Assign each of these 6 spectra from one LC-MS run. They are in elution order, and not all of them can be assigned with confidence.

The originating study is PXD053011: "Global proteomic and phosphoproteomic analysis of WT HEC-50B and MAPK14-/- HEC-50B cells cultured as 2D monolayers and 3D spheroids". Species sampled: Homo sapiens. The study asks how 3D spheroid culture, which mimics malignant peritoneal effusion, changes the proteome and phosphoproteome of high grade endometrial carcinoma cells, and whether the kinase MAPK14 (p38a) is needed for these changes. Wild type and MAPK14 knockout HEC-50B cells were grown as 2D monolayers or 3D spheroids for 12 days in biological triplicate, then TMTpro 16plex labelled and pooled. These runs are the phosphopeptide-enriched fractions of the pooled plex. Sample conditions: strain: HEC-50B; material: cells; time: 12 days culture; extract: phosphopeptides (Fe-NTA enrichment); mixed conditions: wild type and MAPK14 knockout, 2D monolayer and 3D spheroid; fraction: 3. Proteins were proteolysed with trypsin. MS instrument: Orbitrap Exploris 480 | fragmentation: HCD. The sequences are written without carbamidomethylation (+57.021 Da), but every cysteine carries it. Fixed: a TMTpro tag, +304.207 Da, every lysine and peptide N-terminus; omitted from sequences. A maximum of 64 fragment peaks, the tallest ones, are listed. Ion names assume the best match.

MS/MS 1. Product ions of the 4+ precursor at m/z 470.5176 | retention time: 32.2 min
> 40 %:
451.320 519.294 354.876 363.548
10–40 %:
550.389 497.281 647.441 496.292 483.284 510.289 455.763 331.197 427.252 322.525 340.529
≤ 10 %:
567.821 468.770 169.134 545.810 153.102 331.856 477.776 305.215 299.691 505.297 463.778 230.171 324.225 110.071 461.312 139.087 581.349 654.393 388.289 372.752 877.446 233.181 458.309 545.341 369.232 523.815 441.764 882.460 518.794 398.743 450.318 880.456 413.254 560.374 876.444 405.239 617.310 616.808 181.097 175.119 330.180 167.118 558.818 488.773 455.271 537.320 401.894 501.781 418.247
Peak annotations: y_1 +K at 451.320; y_2 +V at 550.389; y_3 +P at 647.441; y_3^2 at 324.225; y_4^2 +P at 372.752; b_1 +R at 461.312; b_2^2 +H at 299.691; b_4^2 +PT at 398.743; b_5^2 +G at 427.252; b_6^2 +T at 477.776; b_8^2 +T(+79.97)P at 616.808; b_2-NH3 at 581.349; b_5-H2O^2 at 418.247; b_6-H2O^2 at 468.770; b_7-H3PO4^2 at 519.294; b_8-H3PO4^2 at 567.821; imm(H) at 110.071; tag ion at 305.215; b_8^2 M+1 at 617.310
Call: RHPTGTT(+79.97)PPVK
Chance of being right: 75%
Alternative assignments: RHPTGT(+79.97)TPPVK - 20%
Source protein: Paired amphipathic helix protein Sin3a (SIN3A, Q96ST3)

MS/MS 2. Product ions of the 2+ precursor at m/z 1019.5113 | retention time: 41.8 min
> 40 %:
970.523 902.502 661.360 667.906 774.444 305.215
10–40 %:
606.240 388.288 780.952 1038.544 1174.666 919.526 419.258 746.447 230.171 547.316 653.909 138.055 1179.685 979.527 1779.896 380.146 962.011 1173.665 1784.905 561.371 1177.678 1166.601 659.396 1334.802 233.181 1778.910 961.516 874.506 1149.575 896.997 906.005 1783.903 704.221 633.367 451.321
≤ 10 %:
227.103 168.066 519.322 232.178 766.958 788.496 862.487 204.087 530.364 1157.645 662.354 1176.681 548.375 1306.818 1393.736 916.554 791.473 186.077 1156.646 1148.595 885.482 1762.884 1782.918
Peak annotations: y_5 at 704.221; b_1 +N at 419.258; b_2 +Q at 547.316; b_3 +N at 661.360; b_4 +I at 774.444; b_5 +Q at 902.502; b_6 +K at 1334.802; b_6^2 at 667.906; b_8^2 +PE at 780.952; b_9^2 +Y at 862.487; y_3-H3PO4 at 380.146; y_5-H3PO4 at 606.240; y_6-H3PO4 at 1038.544; y_7-H3PO4 at 1166.601; y_9-H3PO4 at 1393.736; b_5-NH3 at 885.482; b_6-NH3^2 at 659.396; b_10-H3PO4^2 at 896.997; a_2 at 519.322; a_3 at 633.367; a_4 at 746.447; a_5 at 874.506; a_6 at 1306.818; prec-H3PO4^2 at 970.523; int. PE at 227.103; int. KP at 530.364; int. QK at 561.371; int. NIQK at 788.496; tag ion at 305.215
Call: NQNIQKPEYS(+79.97)E
Chance of being right: 99%
Calculated monoisotopic mass: 2037.0065 Da
Source protein: Mitochondrial genome maintenance exonuclease 1 (MGME1, Q9BQP7)
Order taken from the database: P7-E8, S10-E11

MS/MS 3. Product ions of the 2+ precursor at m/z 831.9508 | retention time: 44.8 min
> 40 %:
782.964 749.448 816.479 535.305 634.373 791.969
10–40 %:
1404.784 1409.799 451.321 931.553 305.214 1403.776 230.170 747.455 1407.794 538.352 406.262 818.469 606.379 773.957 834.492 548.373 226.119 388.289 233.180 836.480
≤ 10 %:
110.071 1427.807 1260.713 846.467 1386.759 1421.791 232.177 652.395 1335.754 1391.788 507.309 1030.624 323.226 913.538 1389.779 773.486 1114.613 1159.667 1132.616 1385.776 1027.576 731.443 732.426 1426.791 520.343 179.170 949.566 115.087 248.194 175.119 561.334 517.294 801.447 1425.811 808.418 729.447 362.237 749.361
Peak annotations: y_1 +K at 451.321; y_2 +S at 538.352; y_3 +N at 652.395; y_4 +P at 749.448; b_1 +T at 406.262; b_2 +E at 535.305; b_3 +V at 634.373; b_4 +L at 747.455; y_2-H2O at 520.343; y_4-H2O at 731.443; y_4-NH3 at 732.426; y_5-H3PO4 at 818.469; y_6-H3PO4 at 931.553; y_7-H3PO4 at 1030.624; y_8-H3PO4 at 1159.667; b_2-H2O at 517.294; b_4-H2O at 729.447; b_5-H3PO4 at 816.479; b_6-H3PO4 at 913.538; b_7-H3PO4 at 1027.576; b_8-H3PO4 at 1114.613; a_2 at 507.309; a_3 at 606.379; prec-H3PO4^2 at 782.964; tag ion at 305.214
Call: TEVLS(+79.97)PNSK
Chance of being right: 99%
Calculated monoisotopic mass: 1661.8886 Da
Source protein: Histone-lysine N-methyltransferase 2C (KMT2C, Q8NEZ4)
Order taken from the database: none

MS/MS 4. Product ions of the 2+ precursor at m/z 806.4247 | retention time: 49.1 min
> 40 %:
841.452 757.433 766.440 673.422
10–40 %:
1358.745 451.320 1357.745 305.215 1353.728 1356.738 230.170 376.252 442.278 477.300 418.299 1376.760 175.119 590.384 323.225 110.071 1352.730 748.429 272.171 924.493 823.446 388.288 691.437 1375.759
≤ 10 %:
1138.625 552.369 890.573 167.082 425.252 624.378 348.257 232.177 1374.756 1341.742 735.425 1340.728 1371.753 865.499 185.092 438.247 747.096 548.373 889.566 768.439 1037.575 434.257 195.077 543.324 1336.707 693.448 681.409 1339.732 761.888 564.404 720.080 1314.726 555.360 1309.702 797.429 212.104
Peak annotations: y_1 +R at 175.119; y_4 +PLG at 442.278; y_5 +T at 543.324; y_8 +PSN at 841.452; b_1 +A at 376.252; b_2 +T at 477.300; b_3 +L at 590.384; y_4-NH3 at 425.252; y_8-H2O at 823.446; y_9-H3PO4 at 924.493; y_10-H3PO4 at 1037.575; y_11-H3PO4 at 1138.625; b_4-H3PO4 at 673.422; a_1 at 348.257; prec-H3PO4^2 at 757.433; int. PS-H2O at 167.082; int. PS at 185.092; tag ion at 305.215
Call: ATLT(+79.97)PSNTPLGR
Chance of being right: 98%
Calculated monoisotopic mass: 1610.8354 Da
Source protein: Paired box protein Pax-8 (PAX8, Q06710)
Order taken from the database: P5-N7, P9-G11

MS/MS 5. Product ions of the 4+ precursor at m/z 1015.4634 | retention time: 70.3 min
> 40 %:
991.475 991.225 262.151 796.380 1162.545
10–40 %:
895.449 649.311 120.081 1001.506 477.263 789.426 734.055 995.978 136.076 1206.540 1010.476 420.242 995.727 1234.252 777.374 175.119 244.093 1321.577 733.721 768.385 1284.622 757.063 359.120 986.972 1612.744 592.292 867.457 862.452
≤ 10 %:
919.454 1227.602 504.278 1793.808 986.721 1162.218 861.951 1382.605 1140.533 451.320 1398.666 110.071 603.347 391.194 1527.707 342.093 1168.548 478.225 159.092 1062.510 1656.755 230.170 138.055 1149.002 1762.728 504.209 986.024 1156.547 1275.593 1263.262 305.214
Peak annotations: y_1 +R at 175.119; y_2 +S at 262.151; y_4 +TD at 478.225; y_7 +GLE at 777.374; y_10 +NWE at 1206.540; y_11 +D at 1321.577; b_2 +GD at 477.263; y_15-H2O at 1762.728; imm(F) at 120.081; imm(W) at 159.092; tag ion at 305.214
Call: GDPFAT(+79.97)LSARPSTQPRPDSWGEDNWEGLETDSR
Chance of being right: 35%
Alternative assignments: GDPFATLSARPSTQPRPDS(+79.97)WGEDNWEGLETDSR - 15%; GDPFATLS(+79.97)ARPSTQPRPDSWGEDNWEGLETDSR - 5%

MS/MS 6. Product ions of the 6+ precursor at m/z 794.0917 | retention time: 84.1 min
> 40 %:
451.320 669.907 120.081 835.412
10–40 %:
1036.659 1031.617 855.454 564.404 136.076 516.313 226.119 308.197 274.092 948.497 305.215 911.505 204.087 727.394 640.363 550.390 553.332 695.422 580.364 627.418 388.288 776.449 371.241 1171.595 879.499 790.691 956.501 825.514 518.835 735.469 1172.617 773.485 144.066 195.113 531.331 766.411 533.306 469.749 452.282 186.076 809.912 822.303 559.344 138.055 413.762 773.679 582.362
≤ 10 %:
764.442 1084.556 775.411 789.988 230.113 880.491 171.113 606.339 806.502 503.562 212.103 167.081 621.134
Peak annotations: y_1 +K at 451.320; y_2 +L at 564.404; y_4 +GN at 735.469; y_5 +A at 806.502; y_8 +PGA at 1031.617; y_8^2 at 516.313; y_11^2 +PPL at 669.907; b_1 +F at 452.282; b_2 +T at 553.332; b_3 +S at 640.363; b_4 +S at 727.394; b_5 +Q at 855.454; b_6 +T at 956.501; b_7 +Q at 1084.556; b_8 +S at 1171.595; int. PGA at 226.119; int. PPL at 308.197; int. PPLPGA at 533.306; int. PPK at 627.418; int. PTPPK at 825.514; imm(F) at 120.081; tag ion at 305.215
Call: FTSSQTQSPTPPKPPS(+79.97)PSFELGLSSFPPLPGAAGNLK
Chance of being right: 40%
Alternative assignments: FTSSQTQSPT(+79.97)PPKPPSPSFELGLSSFPPLPGAAGNLK - 20%; FTSSQTQSPTPPKPPSPS(+79.97)FELGLSSFPPLPGAAGNLK - 10%; FTSSQTQSPTPPKPPSPSFELGLS(+79.97)SFPPLPGAAGNLK - 10%